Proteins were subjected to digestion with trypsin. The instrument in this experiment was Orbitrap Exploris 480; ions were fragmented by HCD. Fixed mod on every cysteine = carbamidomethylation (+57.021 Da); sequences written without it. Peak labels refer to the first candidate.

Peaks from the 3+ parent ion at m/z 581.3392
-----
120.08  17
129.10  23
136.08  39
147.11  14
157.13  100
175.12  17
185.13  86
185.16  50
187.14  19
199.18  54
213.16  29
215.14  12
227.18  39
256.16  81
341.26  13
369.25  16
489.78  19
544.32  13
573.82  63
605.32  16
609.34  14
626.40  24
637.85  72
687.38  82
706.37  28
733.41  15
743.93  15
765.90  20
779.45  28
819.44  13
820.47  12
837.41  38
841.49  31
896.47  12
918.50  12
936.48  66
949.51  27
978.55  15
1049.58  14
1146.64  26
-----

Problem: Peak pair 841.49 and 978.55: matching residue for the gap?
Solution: gap=137.06; residue=histidine (H); residue mass=137.06

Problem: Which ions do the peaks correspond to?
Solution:
y1 +R 175.12
y5 626.40
y7 +SQ 841.49
y8 +H 978.55
y8++ 489.78
y9 +A 1049.58
y10 +P 1146.64
y10++ 573.82
y11++ +A 609.34
y12++ +G 637.85
y13++ +V 687.38
y14++ +I 743.93
y15++ +A 779.45
b2 +AI 185.13
b3 +A 256.16
b4 +I 369.25
a2 157.13
internal IV-CO 185.16
internal IV 213.16

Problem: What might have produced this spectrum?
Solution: AIAIVGAPAHSQPIQLR (prob. 0.99)
Probable second peptide in the scan: LIVMTGLSGSGK/2 at m/z 581.83, with y1 147.11, b2 227.18, y7 605.32, y8 706.37, y9 837.41, y10 936.48